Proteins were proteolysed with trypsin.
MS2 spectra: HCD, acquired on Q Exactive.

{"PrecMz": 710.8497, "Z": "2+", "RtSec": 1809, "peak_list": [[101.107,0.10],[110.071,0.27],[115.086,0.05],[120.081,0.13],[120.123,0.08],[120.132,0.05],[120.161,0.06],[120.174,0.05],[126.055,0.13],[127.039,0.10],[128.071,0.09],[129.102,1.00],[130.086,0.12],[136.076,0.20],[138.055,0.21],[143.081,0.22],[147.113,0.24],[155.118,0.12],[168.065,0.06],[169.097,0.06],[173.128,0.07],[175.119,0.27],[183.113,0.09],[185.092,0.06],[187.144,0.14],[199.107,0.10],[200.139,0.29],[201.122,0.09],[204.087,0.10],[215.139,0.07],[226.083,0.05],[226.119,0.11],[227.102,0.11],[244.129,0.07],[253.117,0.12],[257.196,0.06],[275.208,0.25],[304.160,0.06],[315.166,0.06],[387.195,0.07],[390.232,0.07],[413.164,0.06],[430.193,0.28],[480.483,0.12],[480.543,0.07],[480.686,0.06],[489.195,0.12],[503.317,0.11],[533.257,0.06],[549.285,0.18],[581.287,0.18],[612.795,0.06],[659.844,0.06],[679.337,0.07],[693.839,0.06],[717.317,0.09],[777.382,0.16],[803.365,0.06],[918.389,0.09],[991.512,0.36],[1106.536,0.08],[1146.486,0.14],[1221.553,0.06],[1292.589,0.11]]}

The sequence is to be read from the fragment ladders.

At charge 2+, a precursor m/z of 710.8497 gives a neutral mass of 1419.685 Da.

The y series is read from the C-terminus and starts from water plus a proton (19.018):
y1 147.113: +128.095 = K
y2 275.208: +128.095 = K
y3 390.232: +115.024 = D
y4 503.317: +113.085 = L/I
y(n) 991.512: +488.195 = a gap that this step does not resolve
y(n) 1106.536: +115.024 = D
y(n) 1221.553: +115.017 = D
y(n) 1292.589: +71.036 = A
Remainder from the last y ion to MH+: 128.10 = K

b series, N-terminal end first, starting from the mass of a proton (1.007):
b2 200.139: +199.132 = a gap that fits A + K (order open)
b3 315.166: +115.027 = D
b4 430.193: +115.027 = D
b(n) 803.365: +373.172 = a gap that this step does not resolve
b(n) 918.389: +115.024 = D
b(n) 1146.486: +228.097 = a gap that fits D + L/I, or E + V, or M + P, or N + N (order open)
The gap from the last b ion to the whole peptide (MH+, less water) is 256.20, which corresponds to maybe K + K

These steps get as far as KADD[373.172]DLDKK, leaving the gaps open. L is written for L/I.

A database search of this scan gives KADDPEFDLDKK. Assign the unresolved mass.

373.172: PEF, 373.164 by calculation
Peptide mass: 1419.688 Da (calculated).

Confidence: very high
Identified fragments: 101.107: a1, 120.081: immonium F, 129.102: y1-18, 130.086: y1-17, 147.113: y1, 183.113: b2-17, 200.139: b2, 257.196: y2-18, 275.208: y2, 315.166: b3, 390.232: y3, 413.164: b4-17, 430.193: b4, 489.195: internal-DPEF, 503.317: y4, 803.365: b7, 918.389: b8, 991.512: y8, 1106.536: y9, 1146.486: b10, 1221.553: y10, 1292.589: y11